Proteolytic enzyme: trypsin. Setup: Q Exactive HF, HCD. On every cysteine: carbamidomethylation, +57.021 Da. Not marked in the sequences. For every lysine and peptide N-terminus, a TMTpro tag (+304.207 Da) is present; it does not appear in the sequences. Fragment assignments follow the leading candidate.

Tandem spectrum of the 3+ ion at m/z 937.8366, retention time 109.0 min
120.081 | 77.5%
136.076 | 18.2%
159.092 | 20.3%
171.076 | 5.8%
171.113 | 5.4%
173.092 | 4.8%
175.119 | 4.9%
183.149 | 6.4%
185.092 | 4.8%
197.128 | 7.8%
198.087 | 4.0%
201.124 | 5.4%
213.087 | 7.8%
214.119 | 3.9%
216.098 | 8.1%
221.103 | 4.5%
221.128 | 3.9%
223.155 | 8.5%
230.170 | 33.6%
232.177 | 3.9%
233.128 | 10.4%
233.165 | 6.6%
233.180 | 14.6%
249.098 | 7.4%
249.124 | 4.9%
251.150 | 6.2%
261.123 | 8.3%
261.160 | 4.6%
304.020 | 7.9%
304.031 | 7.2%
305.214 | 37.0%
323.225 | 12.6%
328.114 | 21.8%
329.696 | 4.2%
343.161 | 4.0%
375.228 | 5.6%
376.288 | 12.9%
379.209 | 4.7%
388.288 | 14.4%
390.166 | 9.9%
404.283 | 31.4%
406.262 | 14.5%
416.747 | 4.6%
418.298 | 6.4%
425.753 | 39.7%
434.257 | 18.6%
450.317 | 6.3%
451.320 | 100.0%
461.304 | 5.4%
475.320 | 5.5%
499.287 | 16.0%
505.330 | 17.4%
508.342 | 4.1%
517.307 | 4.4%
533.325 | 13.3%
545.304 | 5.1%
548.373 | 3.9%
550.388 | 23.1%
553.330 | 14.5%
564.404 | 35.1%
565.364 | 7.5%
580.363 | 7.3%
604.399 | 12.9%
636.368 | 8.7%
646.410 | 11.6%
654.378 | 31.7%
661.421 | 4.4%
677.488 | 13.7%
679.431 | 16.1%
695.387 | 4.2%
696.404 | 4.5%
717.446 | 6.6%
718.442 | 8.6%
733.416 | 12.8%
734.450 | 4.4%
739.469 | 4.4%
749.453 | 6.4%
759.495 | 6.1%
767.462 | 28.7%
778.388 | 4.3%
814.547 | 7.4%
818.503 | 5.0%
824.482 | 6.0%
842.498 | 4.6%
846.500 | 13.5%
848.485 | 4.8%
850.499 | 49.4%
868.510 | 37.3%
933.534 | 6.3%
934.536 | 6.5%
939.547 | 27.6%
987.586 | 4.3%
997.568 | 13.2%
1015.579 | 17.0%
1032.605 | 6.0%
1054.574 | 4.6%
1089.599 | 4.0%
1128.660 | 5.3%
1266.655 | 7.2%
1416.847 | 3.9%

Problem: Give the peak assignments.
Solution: imm F = 120.081, imm Y = 136.076, internal LG = 171.113, internal TA = 173.092, internal PD-CO = 185.092, internal PD = 213.087, internal FT-CO = 221.128, internal PY-CO = 233.128, internal FL-CO = 233.165, internal FT = 249.124, internal PY = 261.123, internal FL = 261.160, whole tag = 305.214, internal PDD = 328.114, internal PYE = 390.166, b1 = 406.262, y1 = 451.320, y2 = 550.388, b2 = 553.330, b3-H2O = 636.368, b3 = 654.378, y3-H2O = 661.421, y3 = 679.431, a4 = 739.469, b4-H2O = 749.453, b4 = 767.462, y4-H2O = 824.482, y4 = 842.498, b5-H2O = 850.499, b5 = 868.510, y5 = 939.547, a6 = 987.586, b6-H2O = 997.568, b6 = 1015.579, y6 = 1054.574, b7 = 1128.660, y8 = 1266.655

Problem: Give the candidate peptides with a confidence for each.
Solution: TFTLTFLGSTATPDDPYEVK, firm

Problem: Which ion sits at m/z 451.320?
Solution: m/z: 451.320 | Ion: y1 | Description: the last residue (K), charge 1+

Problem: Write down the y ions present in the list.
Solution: y1, y2, y3, y4, y5, y6 and y8.

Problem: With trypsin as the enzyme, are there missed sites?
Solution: No site was missed.